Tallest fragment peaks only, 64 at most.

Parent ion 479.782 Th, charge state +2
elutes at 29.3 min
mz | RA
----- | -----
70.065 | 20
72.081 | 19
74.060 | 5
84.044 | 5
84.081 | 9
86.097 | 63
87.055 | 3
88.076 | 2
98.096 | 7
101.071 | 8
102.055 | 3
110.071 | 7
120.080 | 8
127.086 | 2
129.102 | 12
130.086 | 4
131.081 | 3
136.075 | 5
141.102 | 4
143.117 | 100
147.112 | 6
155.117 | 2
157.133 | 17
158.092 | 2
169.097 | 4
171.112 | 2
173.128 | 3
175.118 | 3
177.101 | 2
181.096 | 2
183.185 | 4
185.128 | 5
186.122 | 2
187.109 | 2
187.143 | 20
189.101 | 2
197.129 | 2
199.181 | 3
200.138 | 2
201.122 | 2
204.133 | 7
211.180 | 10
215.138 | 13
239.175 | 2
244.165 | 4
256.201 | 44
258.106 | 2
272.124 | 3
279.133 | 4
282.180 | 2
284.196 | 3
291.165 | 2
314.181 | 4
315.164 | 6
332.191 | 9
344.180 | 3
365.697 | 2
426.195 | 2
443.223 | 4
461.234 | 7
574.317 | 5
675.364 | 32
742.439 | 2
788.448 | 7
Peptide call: [+57.0215]-LITLEQGK - strong
Mods: carbamidomethylation on the N-terminus | Monoisotopic mass: 957.5495 Da | Intensity explained: 70% | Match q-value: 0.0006 | Observed mass: 957.549 Da
Assignments: Imm-T 74.060 | Imm-E-18 84.044 | Imm-K-17 84.081 | Imm-L/I 86.097 | Imm-Q 101.071 | Imm-E 102.055 | y1-18 129.102 | y1-17 130.086 | a1 143.117 | y1 147.112 | b1 171.112 | y2-18 186.122 | y2-17 187.109 | int. IT-28 187.143 | int. IT-18 197.129 | y2 204.133 | int. IT 215.138 | a2 256.201 | int. EQ 258.106 | b2 284.196 | y3-18 314.181 | y3-17 315.164 | y3 332.191 | int. TLE 344.180 | y4-18 443.223 | y4 461.234 | y5 574.317 | y6 675.364 | y7 788.448

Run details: Sample conditions: material: liver. Peptides were generated by digestion with trypsin. The peptide ions were fragmented by HCD.